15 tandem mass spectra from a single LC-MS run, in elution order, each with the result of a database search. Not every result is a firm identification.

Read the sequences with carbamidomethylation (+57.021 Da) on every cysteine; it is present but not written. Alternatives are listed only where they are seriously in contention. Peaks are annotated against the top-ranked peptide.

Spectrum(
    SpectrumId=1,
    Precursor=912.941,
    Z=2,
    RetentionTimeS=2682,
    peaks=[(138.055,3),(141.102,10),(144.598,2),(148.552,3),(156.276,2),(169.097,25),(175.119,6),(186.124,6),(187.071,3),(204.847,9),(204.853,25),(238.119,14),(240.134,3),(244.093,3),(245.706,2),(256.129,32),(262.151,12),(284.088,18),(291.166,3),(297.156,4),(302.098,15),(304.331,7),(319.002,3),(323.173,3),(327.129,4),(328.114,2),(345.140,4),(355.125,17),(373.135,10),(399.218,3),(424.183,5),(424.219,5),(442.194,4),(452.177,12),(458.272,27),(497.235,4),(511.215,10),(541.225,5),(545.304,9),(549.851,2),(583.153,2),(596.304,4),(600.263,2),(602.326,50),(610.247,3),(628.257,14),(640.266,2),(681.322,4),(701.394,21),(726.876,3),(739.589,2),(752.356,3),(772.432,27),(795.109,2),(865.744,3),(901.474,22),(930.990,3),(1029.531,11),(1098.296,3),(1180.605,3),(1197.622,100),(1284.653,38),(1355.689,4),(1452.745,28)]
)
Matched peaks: 175.119 [y1], 262.151 [y2], 458.272 [y4], 545.304 [y5], 602.326 [y6], 701.394 [y7], 772.432 [y8], 901.474 [y9], 1029.531 [y10], 1197.622 [y12], 1284.653 [y13], 1355.689 [y14], 1452.745 [y15], 726.876 [y15 2+], 187.071 [b2], 302.098 [b3], 373.135 [b4], 541.225 [b6], 628.257 [b7], 1180.605 [y12-NH3], 284.088 [b3-H2O], 355.125 [b4-H2O], 452.177 [b5-H2O], 610.247 [b7-H2O], 345.140 [a4], 600.263 [a7], 141.102 [int(AP-CO)], 169.097 [int(AP)], 238.119 [int(PAS-H2O)], 240.134 [int(APA)], 244.093 [int(GDA)], 256.129 [int(PAS)], 297.156 [int(PAQ)], 424.219 [int(PASPA)], 497.235 [int(PAQEA)], 596.304 [int(PAQEAV)]
Putative peptide: EGDAPASPAQEAVGSPVSR (likely)

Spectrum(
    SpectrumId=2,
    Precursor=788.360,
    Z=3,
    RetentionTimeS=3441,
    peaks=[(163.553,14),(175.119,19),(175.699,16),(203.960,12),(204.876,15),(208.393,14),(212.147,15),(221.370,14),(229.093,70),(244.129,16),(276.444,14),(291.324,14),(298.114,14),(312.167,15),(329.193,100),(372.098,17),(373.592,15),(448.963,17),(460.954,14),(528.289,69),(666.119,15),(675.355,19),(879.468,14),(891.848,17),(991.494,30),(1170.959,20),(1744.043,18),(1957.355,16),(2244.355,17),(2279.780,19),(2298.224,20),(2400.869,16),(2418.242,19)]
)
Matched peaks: 175.119 [y1], 329.193 [y3], 528.289 [y5], 675.355 [y6], 991.494 [y9], 229.093 [b2], 312.167 [y3-NH3], 372.098 [b3-NH3], 244.129 [int(DK)]
Putative peptide: NNCYNYAN(deam)DKITNTFAQPGR at M+1 (long shot); alternatively NNCYN(deam)YANDKITNTFAQPGR at M+1 (long shot); alternatively NNCYNYANDKITNTFAQPGR at M+2 (long shot)
A deamidated peptide is hard to tell from a heavier isotope of the unmodified one.

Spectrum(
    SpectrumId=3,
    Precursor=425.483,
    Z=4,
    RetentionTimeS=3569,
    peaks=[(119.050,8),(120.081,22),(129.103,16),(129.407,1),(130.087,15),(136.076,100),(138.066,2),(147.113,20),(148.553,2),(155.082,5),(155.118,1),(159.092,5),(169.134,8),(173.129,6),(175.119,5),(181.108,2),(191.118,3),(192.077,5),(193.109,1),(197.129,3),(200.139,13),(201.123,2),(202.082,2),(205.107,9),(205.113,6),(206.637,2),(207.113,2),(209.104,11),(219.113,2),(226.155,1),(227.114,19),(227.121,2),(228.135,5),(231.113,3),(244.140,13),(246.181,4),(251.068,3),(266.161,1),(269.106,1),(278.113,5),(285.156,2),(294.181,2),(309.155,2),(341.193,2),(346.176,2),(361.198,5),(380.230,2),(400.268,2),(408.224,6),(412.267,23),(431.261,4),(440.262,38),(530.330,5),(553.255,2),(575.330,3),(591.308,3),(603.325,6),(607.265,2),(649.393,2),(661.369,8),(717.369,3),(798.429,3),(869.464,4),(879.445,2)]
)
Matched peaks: 147.113 [y1], 246.181 [y2], 431.261 [y4], 530.330 [y5], 661.369 [y6], 798.429 [y7], 869.464 [y8], 244.140 [b2], 341.193 [b3], 440.262 [b4], 603.325 [b5], 717.369 [b6], 129.103 [y1-H2O], 130.087 [y1-NH3], 227.114 [b2-NH3], 412.267 [a4], 575.330 [a5], 169.134 [int(PV-CO)], 181.108 [int(AH-CO)], 197.129 [int(PV)], 200.139 [int(NI-CO)], 209.104 [int(AH)], 228.135 [int(NI)], 269.106 [int(HM)], 278.113 [int(YN)], 285.156 [int(VNA)], 136.076 [Imm-Y]
Putative peptide: SRPVYNIAHMVNAVK (near certain)
Matched intensity: 72%

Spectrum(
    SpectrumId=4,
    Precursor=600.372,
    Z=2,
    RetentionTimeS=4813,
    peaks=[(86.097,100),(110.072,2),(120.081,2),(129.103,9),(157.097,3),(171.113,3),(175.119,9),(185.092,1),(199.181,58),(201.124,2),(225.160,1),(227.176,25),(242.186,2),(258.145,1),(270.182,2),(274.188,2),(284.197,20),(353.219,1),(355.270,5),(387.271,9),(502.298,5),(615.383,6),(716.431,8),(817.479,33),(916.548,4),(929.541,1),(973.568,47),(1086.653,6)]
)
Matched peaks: nothing assigned
Putative peptide: no confident match

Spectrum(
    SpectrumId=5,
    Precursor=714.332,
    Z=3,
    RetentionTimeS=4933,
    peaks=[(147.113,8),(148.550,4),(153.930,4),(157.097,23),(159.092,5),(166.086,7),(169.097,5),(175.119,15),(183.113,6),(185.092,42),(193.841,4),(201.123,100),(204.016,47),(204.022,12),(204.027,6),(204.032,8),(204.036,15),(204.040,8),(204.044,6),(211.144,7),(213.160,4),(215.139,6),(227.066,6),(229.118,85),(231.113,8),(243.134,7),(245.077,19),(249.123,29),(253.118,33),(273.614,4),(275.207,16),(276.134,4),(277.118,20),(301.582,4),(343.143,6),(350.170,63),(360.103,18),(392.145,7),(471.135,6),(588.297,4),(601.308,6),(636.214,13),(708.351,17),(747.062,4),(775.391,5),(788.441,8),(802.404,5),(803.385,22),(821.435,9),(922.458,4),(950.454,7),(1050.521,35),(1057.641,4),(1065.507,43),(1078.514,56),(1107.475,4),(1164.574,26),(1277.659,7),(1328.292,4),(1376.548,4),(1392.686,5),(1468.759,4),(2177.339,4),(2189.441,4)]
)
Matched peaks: 147.113 [y1], 275.207 [y2], 708.351 [y5], 821.435 [y6], 1065.507 [y8], 1164.574 [y9], 1277.659 [y10], 1392.686 [y11], 229.118 [b2], 201.123 [a2], 360.103 [int(DED)], 392.145 [int(FED)]
Putative peptide: VEFEDEDLVDELCCIKK (near certain)
Matched intensity: 34%

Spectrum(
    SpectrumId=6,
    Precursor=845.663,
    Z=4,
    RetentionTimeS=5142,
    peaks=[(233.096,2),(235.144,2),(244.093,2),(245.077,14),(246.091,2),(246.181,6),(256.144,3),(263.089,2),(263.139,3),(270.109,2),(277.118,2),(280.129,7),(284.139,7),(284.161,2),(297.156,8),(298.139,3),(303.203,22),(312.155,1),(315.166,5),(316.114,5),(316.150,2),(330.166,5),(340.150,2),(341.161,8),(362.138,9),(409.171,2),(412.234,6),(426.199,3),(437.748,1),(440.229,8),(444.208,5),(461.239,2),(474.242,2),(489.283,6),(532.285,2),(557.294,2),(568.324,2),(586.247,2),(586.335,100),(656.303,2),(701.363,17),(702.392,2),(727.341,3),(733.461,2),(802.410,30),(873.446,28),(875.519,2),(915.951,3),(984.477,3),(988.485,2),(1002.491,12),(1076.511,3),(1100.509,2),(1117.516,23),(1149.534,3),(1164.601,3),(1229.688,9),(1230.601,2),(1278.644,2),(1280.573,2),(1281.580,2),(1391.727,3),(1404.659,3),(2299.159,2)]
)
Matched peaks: nothing assigned
Putative peptide: no reliable match

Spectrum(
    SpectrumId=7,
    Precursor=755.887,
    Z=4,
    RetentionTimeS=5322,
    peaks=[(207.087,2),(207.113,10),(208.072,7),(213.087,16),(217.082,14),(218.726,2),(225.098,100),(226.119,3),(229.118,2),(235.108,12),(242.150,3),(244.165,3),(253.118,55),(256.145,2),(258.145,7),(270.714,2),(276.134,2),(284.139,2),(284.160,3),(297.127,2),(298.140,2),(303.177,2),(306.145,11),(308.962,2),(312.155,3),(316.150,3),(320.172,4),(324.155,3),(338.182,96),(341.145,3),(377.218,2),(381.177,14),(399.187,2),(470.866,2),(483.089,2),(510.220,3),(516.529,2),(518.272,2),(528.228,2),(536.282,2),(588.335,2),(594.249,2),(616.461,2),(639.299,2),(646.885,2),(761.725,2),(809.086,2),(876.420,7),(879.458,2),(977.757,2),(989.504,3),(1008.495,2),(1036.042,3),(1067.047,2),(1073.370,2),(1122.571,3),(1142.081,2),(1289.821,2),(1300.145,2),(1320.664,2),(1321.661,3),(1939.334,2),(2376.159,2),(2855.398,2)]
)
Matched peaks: 253.118 [y2], 324.155 [y3], 639.299 [y6], 225.098 [b2], 338.182 [b3], 536.282 [b5], 876.420 [b8], 989.504 [b9], 1036.042 [b18 2+], 1142.081 [b20 2+], 761.725 [b20 3+], 235.108 [y2-H2O], 306.145 [y3-H2O], 207.087 [b2-H2O], 320.172 [b3-H2O], 518.272 [b5-H2O], 213.087 [int(PD)], 217.082 [int(ES)], 226.119 [int(PQ)], 229.118 [int(DL)], 258.145 [int(KE)], 298.140 [int(VSE-H2O)], 312.155 [int(PDV)], 316.150 [int(VSE)], 341.145 [int(PQD)], 399.187 [int(PDVS)], 528.228 [int(PDVSE)]
Putative peptide: SHLPTPQDLKEELRPESLPDVSEVASF (very likely)
Matched intensity: 79%

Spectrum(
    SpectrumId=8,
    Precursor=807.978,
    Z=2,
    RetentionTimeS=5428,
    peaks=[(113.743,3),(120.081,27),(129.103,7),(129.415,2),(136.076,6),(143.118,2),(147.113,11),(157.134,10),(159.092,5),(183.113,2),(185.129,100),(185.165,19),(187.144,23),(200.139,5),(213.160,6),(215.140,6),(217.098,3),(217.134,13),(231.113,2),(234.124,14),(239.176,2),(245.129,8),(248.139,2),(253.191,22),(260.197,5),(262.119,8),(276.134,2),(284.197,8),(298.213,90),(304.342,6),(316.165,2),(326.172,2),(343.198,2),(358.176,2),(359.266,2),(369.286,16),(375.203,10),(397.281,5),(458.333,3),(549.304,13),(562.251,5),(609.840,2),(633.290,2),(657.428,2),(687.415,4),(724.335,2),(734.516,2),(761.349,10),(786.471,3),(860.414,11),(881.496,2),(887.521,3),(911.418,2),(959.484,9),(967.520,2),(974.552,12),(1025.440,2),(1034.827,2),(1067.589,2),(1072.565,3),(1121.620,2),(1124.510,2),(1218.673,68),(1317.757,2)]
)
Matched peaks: 147.113 [y1], 260.197 [y2], 359.266 [y3], 458.333 [y4], 657.428 [y6], 786.471 [y7], 887.521 [y8], 974.552 [y9], 1121.620 [y10], 1218.673 [y11], 609.840 [y11 2+], 185.129 [b2], 298.213 [b3], 397.281 [b4], 129.103 [y1-H2O], 157.134 [a2], 369.286 [a4], 185.165 [int(LV-CO)], 213.160 [int(LV)], 217.134 [int(PF-CO)], 245.129 [int(PF)], 284.197 [int(ALV)], 562.251 [int(PFSTE)], 633.290 [int(PFSTEA)], 120.081 [Imm-F]
Putative peptide: IALVPFSTEAQVVLK (likely)

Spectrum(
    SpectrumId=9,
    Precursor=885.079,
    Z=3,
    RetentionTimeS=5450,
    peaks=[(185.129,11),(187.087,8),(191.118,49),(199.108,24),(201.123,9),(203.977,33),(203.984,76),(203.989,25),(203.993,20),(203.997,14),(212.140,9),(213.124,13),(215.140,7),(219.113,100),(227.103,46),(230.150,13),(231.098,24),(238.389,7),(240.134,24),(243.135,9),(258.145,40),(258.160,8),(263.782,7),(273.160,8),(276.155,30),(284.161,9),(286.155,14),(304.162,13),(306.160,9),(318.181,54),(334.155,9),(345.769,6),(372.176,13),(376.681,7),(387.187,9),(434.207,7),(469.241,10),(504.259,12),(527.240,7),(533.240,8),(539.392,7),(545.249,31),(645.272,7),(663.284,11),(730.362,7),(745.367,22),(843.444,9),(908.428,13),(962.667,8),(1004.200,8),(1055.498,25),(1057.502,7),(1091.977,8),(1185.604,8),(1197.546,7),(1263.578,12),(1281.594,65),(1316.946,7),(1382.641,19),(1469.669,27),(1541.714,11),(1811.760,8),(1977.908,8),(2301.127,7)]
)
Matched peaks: 545.249 [y4], 745.367 [y6], 908.428 [y7], 1055.498 [y8], 1281.594 [y10], 1382.641 [y11], 1469.669 [y12], 219.113 [b2], 318.181 [b3], 504.259 [b4], 230.150 [y2-H2O], 527.240 [y4-H2O], 1263.578 [y10-H2O], 191.118 [a2]
Putative peptide: FAVWFGGSM(ox)LASTPEFYTVCHTK at M+1 (very likely)
Matched intensity: 39%

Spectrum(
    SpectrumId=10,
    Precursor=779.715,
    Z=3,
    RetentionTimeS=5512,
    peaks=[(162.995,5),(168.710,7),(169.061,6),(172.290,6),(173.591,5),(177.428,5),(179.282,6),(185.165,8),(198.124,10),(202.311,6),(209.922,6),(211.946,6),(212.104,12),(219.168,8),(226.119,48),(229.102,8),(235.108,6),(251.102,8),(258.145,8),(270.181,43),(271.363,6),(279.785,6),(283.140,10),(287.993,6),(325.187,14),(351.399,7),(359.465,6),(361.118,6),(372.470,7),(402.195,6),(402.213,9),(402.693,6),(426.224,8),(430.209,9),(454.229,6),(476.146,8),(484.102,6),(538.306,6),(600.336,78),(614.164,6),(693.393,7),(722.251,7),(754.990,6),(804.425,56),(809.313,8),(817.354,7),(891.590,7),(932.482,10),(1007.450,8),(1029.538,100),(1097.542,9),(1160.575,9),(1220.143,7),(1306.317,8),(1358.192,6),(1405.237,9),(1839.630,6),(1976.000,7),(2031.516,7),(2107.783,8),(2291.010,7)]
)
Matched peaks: 600.336 [y5], 804.425 [y7], 932.482 [y8], 1029.538 [y9], 1160.575 [y10], 270.181 [b3], 1007.450 [b9], 258.145 [y2-H2O], 198.124 [int(PQ-CO)], 212.104 [int(PN)], 226.119 [int(PQ)], 229.102 [int(MP)], 283.140 [int(PQG)], 325.187 [int(PNL)], 361.118 [int(N(deam)NM)], 430.209 [int(PQGF)], 454.229 [int(PNLE)], 476.146 [int(N(deam)NMD)]
Putative peptide: GVLVN(deam)NMDYVAMPQGFPNLEK (toss-up); alternatively GVLVNN(deam)MDYVAMPQGFPNLEK (toss-up)

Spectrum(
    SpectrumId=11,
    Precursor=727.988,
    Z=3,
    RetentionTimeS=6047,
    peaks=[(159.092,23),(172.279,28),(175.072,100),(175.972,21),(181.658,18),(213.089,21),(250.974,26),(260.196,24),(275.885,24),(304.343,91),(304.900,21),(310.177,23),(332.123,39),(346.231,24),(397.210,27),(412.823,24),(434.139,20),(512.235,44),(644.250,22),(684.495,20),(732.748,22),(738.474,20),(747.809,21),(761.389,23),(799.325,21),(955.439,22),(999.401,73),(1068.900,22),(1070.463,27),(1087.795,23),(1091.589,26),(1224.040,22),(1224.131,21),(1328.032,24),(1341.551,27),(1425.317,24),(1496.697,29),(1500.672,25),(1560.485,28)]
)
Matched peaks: 310.177 [y2], 397.210 [y3], 512.235 [y4], 955.439 [y8], 1070.463 [y9], 1496.697 [y13], 799.325 [b7], 999.401 [b9], 1341.551 [b12]
Putative peptide: DSFDQAIAELDNLSEDSYK plus a sodium ion in place of a proton (+21.982 Da), site not determined (very likely)

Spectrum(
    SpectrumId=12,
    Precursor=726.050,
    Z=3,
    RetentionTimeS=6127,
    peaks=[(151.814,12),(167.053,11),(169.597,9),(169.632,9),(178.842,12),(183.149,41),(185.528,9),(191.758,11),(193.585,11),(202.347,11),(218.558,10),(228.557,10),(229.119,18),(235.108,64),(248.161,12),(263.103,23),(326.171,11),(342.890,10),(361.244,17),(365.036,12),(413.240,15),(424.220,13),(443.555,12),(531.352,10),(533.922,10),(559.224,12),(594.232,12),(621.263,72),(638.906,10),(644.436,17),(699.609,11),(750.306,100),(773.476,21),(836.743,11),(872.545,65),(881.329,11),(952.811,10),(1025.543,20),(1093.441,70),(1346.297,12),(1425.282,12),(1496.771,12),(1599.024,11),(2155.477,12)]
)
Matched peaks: 248.161 [y2], 361.244 [y3], 531.352 [y5], 644.436 [y6], 773.476 [y7], 872.545 [y8], 621.263 [b5], 750.306 [b6], 1093.441 [b9], 229.119 [int(ID)], 235.108 [int(SF)], 263.103 [int(FD)], 326.171 [int(DPI)], 413.240 [int(VELA)]
Putative peptide: RDSFDEIDDPIVELAVLTK at M+1 (very likely)
Matched intensity: 58%

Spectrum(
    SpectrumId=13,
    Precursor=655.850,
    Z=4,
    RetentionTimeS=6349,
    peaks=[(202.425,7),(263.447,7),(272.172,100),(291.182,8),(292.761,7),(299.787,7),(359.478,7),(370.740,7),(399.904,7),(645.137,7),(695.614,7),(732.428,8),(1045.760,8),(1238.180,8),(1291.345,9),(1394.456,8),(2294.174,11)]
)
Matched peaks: 272.172 [y2], 370.740 [y6 2+]
Putative peptide: KDDLESFLTSAGWSNVQILLEPR at M+2 (toss-up)

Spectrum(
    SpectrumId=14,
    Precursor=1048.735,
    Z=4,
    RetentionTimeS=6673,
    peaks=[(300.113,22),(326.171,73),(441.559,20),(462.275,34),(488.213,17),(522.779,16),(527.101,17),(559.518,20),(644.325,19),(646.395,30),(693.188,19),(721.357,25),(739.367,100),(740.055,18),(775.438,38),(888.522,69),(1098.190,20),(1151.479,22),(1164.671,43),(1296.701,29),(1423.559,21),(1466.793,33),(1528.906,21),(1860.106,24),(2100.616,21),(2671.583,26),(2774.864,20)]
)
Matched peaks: 462.275 [y4], 646.395 [y6], 775.438 [y7], 888.522 [y8], 1164.671 [y10], 1466.793 [y13], 300.113 [b2-NH3], 488.213 [int(PGFEG)]
Putative peptide: CRPGFEGAACDIAKPCEM(ox)PFN(deam)EGISSQYLIEALAMLK at M+1 (long shot); alternatively CRP(ox)GFEGAACDIAKPCEMPFNEGISSQYLIEALAMLK at M+2 (long shot); alternatively CRPGFEGAACDIAKPCEM(ox)PFNEGISSQYLIEALAMLK at M+2 (long shot)

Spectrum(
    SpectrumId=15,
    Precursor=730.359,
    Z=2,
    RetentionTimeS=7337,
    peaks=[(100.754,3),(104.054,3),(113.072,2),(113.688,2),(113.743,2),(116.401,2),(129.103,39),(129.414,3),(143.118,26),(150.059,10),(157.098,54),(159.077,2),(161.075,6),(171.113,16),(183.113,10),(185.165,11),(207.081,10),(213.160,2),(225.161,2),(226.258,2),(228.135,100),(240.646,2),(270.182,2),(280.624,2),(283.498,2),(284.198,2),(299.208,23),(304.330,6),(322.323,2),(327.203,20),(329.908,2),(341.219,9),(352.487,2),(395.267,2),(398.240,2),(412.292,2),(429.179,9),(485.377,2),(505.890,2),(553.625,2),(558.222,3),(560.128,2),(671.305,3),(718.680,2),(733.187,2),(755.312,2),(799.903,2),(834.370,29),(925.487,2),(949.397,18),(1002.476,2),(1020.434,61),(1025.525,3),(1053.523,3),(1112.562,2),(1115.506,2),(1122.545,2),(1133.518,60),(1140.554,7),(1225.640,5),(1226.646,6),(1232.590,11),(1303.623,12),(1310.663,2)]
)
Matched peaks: 150.059 [y1], 207.081 [y2], 558.222 [y5], 671.305 [y6], 834.370 [y7], 949.397 [y8], 1020.434 [y9], 1133.518 [y10], 1232.590 [y11], 1303.623 [y12], 157.098 [b2], 228.135 [b3], 327.203 [b4], 1053.523 [b10], 1140.554 [b11], 1310.663 [b13], 1115.506 [y10-H2O], 1122.545 [b11-H2O], 129.103 [a2], 299.208 [a4], 1025.525 [a10], 1112.562 [a11], 143.118 [int(VA-CO)], 171.113 [int(VA)], 185.165 [int(VI-CO)], 213.160 [int(VI)], 270.182 [int(VAV)], 284.198 [int(AVI)], 104.054 [Imm-M]
Putative peptide: GVAVIADYLESLGM, carrying a sodium ion in place of a proton (+21.982 Da) at an undetermined site (very likely)

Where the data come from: Enzyme used for proteolysis: trypsin. For these measurements the instrument was Q Exactive.